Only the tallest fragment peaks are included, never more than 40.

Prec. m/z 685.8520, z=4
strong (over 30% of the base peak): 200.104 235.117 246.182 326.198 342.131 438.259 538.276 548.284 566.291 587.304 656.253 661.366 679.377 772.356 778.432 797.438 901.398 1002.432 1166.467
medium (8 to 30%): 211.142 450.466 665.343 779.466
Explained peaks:
m/z 246.182: y2
m/z 587.304: y5
m/z 797.438: y7
m/z 566.291: b5
m/z 679.377: b6
m/z 778.432: b7
m/z 438.259: b8^2+
m/z 548.284: b5-H2O
m/z 661.366: b6-H2O
m/z 211.142: int PI
m/z 235.117: int PH
m/z 342.131: int PED
Leading candidate: IDLHSIVPIGQDPHEYEPLPEDVK
Probability: 0.90
Chemical formula: C124H190N30O40 | Protein: Manganese ABC transporter substrate-binding lipoprotein PsaA (psaA, P0A4G2) | Position in protein: 54-77 | Taxon: Streptococcus pneumoniae | Precursor neutral mass: 2739.379 Da

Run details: The study's record names Streptococcus pneumoniae TIGR4 and Streptococcus pneumoniae D39. The protease used was trypsin. Data were collected on Q Exactive HF.